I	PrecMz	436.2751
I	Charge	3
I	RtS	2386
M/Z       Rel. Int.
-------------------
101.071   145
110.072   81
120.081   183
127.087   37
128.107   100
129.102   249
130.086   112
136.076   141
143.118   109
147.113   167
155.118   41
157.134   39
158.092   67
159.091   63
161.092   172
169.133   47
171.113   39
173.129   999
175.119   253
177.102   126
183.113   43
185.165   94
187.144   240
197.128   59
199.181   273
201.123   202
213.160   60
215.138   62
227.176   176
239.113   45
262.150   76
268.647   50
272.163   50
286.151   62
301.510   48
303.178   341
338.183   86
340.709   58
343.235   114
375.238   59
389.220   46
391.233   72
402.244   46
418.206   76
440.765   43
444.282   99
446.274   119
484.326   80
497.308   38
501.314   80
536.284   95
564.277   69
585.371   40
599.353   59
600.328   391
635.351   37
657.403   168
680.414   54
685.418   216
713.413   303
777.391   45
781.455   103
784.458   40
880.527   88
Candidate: TVLLVTHVTPVK - confident, 99%
Modified residues: none
Molecular formula: C61H107N15O16
Precursor mass error: +1.1 ppm
Intensity explained: 34%
Bond coverage: 8 of 11
Species: Streptomyces peucetius
Peak assignments:
m/z 110.072: immonium H
m/z 129.102: y1-H2O
m/z 130.086: y1-NH3
m/z 147.113: y1
m/z 173.129: a2
m/z 183.113: b2-H2O
m/z 201.123: b2
m/z 338.183: internal VTH
m/z 340.709: y6++
m/z 343.235: y3
m/z 391.233: y7++
m/z 440.765: y8++
m/z 444.282: y4
m/z 497.308: y9++
m/z 680.414: y6
m/z 781.455: y7
m/z 880.527: y8
Probably mixed in: TLGVVGLGR, 2+, precursor 436.27. Ions: y1 175.119, b2 215.138, b3 272.163, y4 402.244, y5 501.314, y7 657.403

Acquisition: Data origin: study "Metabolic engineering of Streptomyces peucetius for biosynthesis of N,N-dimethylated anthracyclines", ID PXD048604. Species of origin: Streptomyces peucetius subsp. caesius. Digestion protease: trypsin. Acquired on Q Exactive HF with HCD.